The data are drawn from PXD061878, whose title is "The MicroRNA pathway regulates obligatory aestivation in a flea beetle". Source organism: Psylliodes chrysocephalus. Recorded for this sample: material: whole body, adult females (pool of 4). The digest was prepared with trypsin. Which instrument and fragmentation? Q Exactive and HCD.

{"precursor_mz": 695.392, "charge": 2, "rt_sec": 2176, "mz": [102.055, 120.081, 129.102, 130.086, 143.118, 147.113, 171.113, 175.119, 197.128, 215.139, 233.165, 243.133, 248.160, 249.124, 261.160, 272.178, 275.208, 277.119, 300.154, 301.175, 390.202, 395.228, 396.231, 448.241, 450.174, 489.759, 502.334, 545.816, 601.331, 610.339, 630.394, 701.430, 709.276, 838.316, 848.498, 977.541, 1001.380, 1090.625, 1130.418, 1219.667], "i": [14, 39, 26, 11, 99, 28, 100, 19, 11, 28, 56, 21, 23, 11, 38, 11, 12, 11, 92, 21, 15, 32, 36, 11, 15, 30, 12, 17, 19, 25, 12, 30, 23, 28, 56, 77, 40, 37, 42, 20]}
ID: GIEIEFAQNLKK
Probability: 0.99
Formula: C63H104N16O19 | Monoisotopic mass: 1388.7664 Da | Bonds covered: 9 of 11 | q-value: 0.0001 | Neutral mass: 1388.769 Da | Order not shown by the fragments: G1-I2, N9-L10
Fragment ions:
171.113,b2
143.118,a2
300.154,b3
977.541,y8
848.498,y7
120.081,imm F
1090.625,y9
395.228,b4-H2O
701.430,y6
215.139,int. IE-CO
147.113,y1
129.102,y1-H2O
610.339,y10²⁺
243.133,int. IE
1219.667,y10
601.331,y10-H2O²⁺
545.816,y9²⁺
390.202,int. IEF
102.055,imm E
630.394,y5
502.334,y4
275.208,y2
249.124,int. EF-CO
130.086,y1-NH3
277.119,int. EF